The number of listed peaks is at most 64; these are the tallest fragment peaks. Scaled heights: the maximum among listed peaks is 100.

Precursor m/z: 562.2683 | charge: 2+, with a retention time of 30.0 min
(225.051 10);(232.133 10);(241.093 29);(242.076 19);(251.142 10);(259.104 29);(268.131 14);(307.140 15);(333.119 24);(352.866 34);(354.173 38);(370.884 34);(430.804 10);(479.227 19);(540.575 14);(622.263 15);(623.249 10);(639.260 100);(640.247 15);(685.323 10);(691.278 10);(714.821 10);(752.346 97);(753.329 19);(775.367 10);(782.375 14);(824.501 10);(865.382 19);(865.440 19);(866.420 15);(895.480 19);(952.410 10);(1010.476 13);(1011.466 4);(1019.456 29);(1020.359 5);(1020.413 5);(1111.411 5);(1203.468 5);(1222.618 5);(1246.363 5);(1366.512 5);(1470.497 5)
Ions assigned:
307.140 → y_2 +C(cam)K
479.227 → y_4 +TA
639.260 → y_5 +C(cam)
752.346 → y_6 +I
865.440 → y_7 +L
259.104 → b_3 +NGS
241.093 → b_3-H2O
242.076 → b_3-NH3
354.173 → b_4-H2O
Interpretation: NGSLIC(cam)TAC(cam)K (prob. 99%)
Molecular formula: C44H78N14O16S2
Calculated mass: 1122.5162 Da
Precursor mass error: +5.2 ppm
Observed mass: 1122.522 Da

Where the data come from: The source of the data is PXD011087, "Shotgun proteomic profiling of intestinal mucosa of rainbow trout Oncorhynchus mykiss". Organism(s): Oncorhynchus mykiss. Recorded for this sample: material: posterior intestinal mucosa; treatment: mock exposure (sterile tryptic soya broth); time: 3 days post exposure; extract: FASP tryptic digest. For digestion, trypsin was used. Data acquired on TripleTOF 5600.